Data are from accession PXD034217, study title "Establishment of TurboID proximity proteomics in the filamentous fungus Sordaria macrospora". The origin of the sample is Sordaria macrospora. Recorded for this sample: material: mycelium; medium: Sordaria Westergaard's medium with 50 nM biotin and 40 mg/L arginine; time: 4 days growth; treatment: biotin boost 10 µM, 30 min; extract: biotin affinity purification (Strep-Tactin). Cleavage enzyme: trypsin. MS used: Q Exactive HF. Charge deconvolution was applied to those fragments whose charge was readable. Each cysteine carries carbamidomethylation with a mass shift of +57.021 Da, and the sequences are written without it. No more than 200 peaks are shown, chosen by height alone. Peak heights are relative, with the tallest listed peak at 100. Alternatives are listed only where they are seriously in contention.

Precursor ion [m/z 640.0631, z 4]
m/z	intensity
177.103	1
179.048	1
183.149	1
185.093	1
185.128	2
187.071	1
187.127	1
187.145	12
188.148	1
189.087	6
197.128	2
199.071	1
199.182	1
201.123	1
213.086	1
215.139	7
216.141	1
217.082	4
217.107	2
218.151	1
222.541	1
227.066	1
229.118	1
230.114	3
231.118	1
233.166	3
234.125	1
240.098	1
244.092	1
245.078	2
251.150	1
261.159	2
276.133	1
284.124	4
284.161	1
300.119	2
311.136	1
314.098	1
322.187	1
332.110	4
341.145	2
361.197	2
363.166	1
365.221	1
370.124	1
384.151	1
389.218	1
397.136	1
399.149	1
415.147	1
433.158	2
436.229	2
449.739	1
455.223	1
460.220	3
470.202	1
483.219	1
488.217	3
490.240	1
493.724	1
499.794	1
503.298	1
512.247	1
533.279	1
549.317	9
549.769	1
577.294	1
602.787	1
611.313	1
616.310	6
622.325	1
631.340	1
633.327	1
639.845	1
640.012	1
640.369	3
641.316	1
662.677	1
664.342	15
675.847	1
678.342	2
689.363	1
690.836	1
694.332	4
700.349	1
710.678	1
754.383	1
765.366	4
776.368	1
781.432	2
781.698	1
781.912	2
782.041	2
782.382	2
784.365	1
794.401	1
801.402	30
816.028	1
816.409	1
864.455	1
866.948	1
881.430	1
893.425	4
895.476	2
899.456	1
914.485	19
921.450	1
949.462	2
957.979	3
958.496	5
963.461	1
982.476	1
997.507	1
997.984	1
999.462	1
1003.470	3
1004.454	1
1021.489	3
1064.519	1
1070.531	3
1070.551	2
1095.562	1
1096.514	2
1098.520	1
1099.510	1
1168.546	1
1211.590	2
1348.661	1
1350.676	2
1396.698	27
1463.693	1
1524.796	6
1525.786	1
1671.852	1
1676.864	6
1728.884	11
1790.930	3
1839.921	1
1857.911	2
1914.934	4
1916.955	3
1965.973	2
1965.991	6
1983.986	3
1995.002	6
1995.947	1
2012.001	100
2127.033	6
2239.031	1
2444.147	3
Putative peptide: ITSEDPGEGFKPS[Formyl]NGVLHDLNFR
Conf.: good, 85%
Not ruled out: other, speculative, 15%
Chemical formula: C112H169N31O38 | Monoisotopic mass: 2556.2245 Da | Bonds covered: 16 of 22 | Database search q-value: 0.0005 | From protein: Biotin carboxylase (SMACR_09567, A0A8S8ZG96) | Position in protein: 451-473 | Order not shown by the fragments: S3-E4, P12-V16, F22-R23
Annotated peaks:
322.19  y2 +FR
436.23  y3 +N
549.32  y4 +L
664.34  y5 +D
801.40  y6 +H
914.49  y7 +L
1396.70  y12
1524.80  y13 +K
1671.85  y14 +F
1728.88  y15 +G
1857.91  y16 +E
1914.93  y17 +G
957.98  y17²⁺
2012.00  y18 +P
2127.03  y19 +D
781.70  y21³⁺ +SE
2444.15  y22 +T
215.14  b2 +IT
754.38  y13-NH3²⁺
1839.92  y16-H2O
949.46  y17-NH3²⁺
997.51  y18-H2O²⁺
997.98  y18-NH3²⁺
2239.03  y20-NH3
197.13  b2-H2O
284.16  b3-H2O
187.15  a2
185.09  int. DP-CO
187.07  int. GE
189.09  int. TS
199.07  int. SE-H2O
201.12  int. DL-CO
213.09  int. DP
217.08  int. SE
227.07  int. ED-H2O
229.12  int. DL
244.09  int. GEG
245.08  int. ED
251.15  int. LH
284.12  int. PGE
314.10  int. SED-H2O
332.11  int. SED
341.15  int. PGEG
384.15  int. PS[Formyl]NG
399.15  int. EDPG
433.16  int. TSED
455.22  int. KPS[Formyl]N
483.22  int. PS[Formyl]NGV
488.22  int. PGEGF
616.31  int. PGEGFK
188.15  a2 M+1
216.14  b2 M+1
1525.79  y13 M+1